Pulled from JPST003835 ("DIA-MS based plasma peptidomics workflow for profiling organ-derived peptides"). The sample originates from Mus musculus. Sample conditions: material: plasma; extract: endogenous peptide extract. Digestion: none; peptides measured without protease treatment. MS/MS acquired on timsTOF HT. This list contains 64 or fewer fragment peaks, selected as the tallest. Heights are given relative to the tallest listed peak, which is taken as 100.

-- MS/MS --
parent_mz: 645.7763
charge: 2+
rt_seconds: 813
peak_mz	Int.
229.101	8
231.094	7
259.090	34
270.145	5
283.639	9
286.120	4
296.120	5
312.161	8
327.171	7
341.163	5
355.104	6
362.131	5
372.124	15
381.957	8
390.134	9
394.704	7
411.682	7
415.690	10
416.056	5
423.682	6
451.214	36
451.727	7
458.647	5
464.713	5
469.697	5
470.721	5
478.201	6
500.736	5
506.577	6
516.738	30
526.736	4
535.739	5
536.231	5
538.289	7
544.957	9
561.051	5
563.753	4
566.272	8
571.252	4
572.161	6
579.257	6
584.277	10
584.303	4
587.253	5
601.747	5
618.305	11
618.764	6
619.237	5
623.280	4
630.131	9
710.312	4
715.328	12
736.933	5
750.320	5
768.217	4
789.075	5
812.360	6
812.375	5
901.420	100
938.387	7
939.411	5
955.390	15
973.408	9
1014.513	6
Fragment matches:
- 618.305: y6
- 901.420: y9 +PGE
- 451.214: y9 2+
- 516.738: y10 2+ +M
- 259.090: b2 +EE
- 390.134: b3 +M
- 973.408: b9
- 535.739: b10 2+ +P
- 372.124: b3-H2O
- 955.390: b9-H2O
- 478.201: b9-H2O 2+
- 526.736: b10-H2O 2+
- 231.094: a2
- 229.101: int. MP
- 584.277: int. PGERGS
Sequence: EEMPGERGSPMA [high, 90%]
Mods: none
Calculated monoisotopic mass: 1289.5380 Da
Explained intensity: 51%
Bonds covered: 5 of 11
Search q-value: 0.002
Source protein: Ameloblastin (Ambn, O55189)
Residues: 228-239
Organism: Mus musculus